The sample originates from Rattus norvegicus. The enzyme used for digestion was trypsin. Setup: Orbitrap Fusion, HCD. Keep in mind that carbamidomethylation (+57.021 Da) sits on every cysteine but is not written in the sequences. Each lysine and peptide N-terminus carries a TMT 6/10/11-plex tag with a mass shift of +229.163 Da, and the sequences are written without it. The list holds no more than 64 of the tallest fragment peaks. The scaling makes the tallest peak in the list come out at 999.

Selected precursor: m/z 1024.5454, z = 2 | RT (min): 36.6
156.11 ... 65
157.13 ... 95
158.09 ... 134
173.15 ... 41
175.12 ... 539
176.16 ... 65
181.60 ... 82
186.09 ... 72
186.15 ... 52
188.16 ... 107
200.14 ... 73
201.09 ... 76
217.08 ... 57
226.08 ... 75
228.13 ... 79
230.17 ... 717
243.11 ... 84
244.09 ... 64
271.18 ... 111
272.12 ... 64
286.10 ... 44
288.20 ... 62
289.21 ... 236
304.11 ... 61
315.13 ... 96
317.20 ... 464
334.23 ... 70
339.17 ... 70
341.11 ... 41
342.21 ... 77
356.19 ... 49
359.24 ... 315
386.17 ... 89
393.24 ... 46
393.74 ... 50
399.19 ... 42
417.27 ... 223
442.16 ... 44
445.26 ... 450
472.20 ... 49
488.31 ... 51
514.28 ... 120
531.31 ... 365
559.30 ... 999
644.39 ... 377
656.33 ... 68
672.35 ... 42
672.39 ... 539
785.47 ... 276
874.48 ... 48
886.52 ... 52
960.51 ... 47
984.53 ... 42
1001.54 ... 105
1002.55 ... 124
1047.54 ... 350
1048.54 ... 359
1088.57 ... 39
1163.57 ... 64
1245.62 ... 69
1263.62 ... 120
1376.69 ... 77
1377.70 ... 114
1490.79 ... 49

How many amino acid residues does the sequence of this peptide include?
It contains 17 residues.

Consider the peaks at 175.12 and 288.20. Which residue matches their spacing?
For a gap of 113.08, the match is leucine or isoleucine (L/I), with residue mass 113.08.

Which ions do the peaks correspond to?
175.12 y1 +R, 288.20 y2 +I, 359.24 y3 +A, 960.51 y9, 1047.54 y10 +S, 1263.62 y12 +TD, 1376.69 y13 +I, 317.20 b1 +S, 445.26 b2 +Q, 559.30 b3 +N, 672.39 b4 +I, 785.47 b5 +I, 886.52 b6 +T, 1001.54 b7 +D, 1088.57 b8 +S, 158.09 y1-NH3, 271.18 y2-NH3, 342.21 y3-NH3, 656.33 y6-NH3, 984.53 b7-NH3, 1245.62 b10-NH3, 289.21 a1, 417.27 a2, 531.31 a3, 644.39 a4, 186.09 int. NA, 200.14 int. NI-CO, 201.09 int. AE, 217.08 int. TD, 228.13 int. NI, 243.11 int. QN, 272.12 int. AEA, 286.10 int. TDS-H2O, 304.11 int. TDS, 315.13 int. NAE, 356.19 int. QNI, 386.17 int. NAEA, 230.17 intact tag, 1002.55 b7 M+1, 1048.54 y10 M+1, 1377.70 y13 M+1

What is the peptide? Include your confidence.
SQNIITDSSSLNAEAIR
Est. probability: 0.99

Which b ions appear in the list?
b1, b2, b3, b4, b5, b6, b7 and b8.